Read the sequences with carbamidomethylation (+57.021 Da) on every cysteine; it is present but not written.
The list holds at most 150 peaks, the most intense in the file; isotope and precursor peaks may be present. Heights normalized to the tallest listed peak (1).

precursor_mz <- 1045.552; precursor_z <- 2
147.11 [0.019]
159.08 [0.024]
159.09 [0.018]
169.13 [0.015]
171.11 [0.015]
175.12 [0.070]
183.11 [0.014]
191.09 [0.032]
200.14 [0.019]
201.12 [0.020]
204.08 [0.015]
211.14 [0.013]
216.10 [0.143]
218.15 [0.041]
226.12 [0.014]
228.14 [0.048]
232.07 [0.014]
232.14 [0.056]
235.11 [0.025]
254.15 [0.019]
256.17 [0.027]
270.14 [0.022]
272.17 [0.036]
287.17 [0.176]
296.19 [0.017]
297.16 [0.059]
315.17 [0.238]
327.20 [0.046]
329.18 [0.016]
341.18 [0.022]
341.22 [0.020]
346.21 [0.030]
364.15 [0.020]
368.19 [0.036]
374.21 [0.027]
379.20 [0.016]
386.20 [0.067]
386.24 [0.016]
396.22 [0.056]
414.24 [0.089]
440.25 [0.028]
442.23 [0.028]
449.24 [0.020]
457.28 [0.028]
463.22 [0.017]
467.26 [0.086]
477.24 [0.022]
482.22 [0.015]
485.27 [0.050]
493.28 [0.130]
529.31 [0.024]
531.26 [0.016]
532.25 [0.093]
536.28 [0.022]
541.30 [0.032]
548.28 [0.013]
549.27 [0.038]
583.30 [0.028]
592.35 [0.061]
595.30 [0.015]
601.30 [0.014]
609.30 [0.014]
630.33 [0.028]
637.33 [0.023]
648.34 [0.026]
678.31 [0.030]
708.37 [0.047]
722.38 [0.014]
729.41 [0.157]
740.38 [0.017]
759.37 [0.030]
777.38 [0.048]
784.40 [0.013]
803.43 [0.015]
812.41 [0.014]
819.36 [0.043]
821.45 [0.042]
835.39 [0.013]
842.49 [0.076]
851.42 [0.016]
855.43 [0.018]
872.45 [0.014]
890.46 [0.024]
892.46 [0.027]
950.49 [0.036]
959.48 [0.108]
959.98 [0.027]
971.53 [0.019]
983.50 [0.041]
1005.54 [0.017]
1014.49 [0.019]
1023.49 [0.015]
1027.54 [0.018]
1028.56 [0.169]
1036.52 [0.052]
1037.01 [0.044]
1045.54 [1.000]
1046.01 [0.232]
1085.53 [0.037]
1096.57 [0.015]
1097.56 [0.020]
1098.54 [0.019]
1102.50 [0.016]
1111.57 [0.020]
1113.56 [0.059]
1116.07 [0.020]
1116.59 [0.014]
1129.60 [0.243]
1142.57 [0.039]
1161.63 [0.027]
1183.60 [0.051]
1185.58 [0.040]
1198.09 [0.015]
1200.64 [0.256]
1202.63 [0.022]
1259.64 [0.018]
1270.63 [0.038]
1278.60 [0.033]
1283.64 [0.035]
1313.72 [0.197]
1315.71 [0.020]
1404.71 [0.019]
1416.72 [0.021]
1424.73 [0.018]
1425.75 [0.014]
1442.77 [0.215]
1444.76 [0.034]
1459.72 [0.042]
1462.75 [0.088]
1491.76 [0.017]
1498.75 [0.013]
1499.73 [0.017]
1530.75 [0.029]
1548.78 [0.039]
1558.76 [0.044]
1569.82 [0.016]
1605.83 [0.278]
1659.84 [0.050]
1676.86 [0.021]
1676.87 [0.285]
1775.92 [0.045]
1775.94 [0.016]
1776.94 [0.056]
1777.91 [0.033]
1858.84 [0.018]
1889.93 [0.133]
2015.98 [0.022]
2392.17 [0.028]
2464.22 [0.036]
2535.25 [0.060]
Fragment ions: 147.11 [y1 +K] | 218.15 [y2 +A] | 346.21 [y3 +Q] | 493.28 [y4 +F] | 592.35 [y5 +V] | 729.41 [y6 +H] | 842.49 [y7 +I] | 971.53 [y8 +E] | 1028.56 [y9 +G] | 1129.60 [y10 +T] | 1200.64 [y11 +A] | 1313.72 [y12 +L] | 1442.77 [y13 +E] | 1605.83 [y14 +Y] | 803.43 [y14++] | 1676.87 [y15 +A] | 1775.92 [y16 +V] | 159.08 [b2 +SA] | 216.10 [b3 +G] | 315.17 [b4 +V] | 414.24 [b5 +V] | 485.27 [b6 +A] | 648.34 [b7 +Y] | 777.38 [b8 +E] | 890.46 [b9 +L] | 1498.75 [b15] | 200.14 [y2-H2O] | 201.12 [y2-NH3] | 329.18 [y3-NH3] | 1183.60 [y11-NH3] | 1425.75 [y13-NH3] | 1659.84 [y15-NH3] | 297.16 [b4-H2O] | 396.22 [b5-H2O] | 467.26 [b6-H2O] | 630.33 [b7-H2O] | 759.37 [b8-H2O] | 872.45 [b9-H2O] | 287.17 [a4] | 386.24 [a5] | 171.11 [internal VA] | 228.14 [internal AGV] | 235.11 [internal AY] | 256.17 [internal GVV] | 327.20 [internal AGVV] | 364.15 [internal AYE] | 463.22 [internal VAYE] | 477.24 [internal AYEL] | 1776.94 [y16 isotope]
Best hit: SAGVVAYELATGEIHVFQAK, confident
PTMs: none
Molecular formula: C95H148N24O29
Theoretical neutral mass: 2089.0844 Da
Share of listed intensity explained: 48%
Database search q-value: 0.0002
Precursor neutral mass: 2089.089 Da
Residues the ladder does not order: S1-A2

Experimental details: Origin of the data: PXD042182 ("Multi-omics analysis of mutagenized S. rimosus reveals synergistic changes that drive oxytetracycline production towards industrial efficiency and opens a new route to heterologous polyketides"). The sample material stems from Streptomyces rimosus subsp. rimosus. The sample: material: cells. For digestion, trypsin was used. Instrument for these spectra: Q Exactive HF. Multiply charged fragments may be listed at their singly charged m/z, since the data were charge-deconvoluted.